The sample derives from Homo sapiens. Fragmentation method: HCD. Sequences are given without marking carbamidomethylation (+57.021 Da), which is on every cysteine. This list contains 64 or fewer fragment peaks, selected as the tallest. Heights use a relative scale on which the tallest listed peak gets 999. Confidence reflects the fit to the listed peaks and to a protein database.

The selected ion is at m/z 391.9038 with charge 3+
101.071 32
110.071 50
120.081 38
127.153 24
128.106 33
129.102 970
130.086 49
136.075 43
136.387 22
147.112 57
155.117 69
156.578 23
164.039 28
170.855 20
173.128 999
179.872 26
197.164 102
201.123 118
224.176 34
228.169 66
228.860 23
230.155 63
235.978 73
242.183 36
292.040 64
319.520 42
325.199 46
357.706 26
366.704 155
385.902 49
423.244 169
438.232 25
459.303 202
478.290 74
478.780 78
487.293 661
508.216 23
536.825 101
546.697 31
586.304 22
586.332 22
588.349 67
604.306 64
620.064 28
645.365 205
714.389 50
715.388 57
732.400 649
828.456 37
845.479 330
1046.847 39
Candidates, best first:
#1 TVKISGEGRVK | 99%
Modifications: none
Calculated mass: 1172.6877 Da
Error: +1.6 ppm
Explained intensity: 83%
From protein: Filamin-B (FLNB, O75369)
Species: Homo sapiens
Order not shown by the fragments: G8-V10
Fragment ions: 129.10 = y1-H2O, 130.09 = y1-NH3, 147.11 = y1, 173.13 = a2, 201.12 = b2, 228.17 = y2-H2O, 230.16 = y4^2+, 325.20 = y9^3+, 366.70 = y7^2+, 385.90 = p-H2O^3+, 423.24 = y8^2+, 459.30 = y4, 478.29 = y9-H2O^2+, 478.78 = y9-NH3^2+, 487.29 = y9^2+, 536.83 = y10^2+, 588.35 = y5, 645.37 = y6, 714.39 = y7-H2O, 715.39 = b7, 732.40 = y7, 828.46 = y8-NH3, 845.48 = y8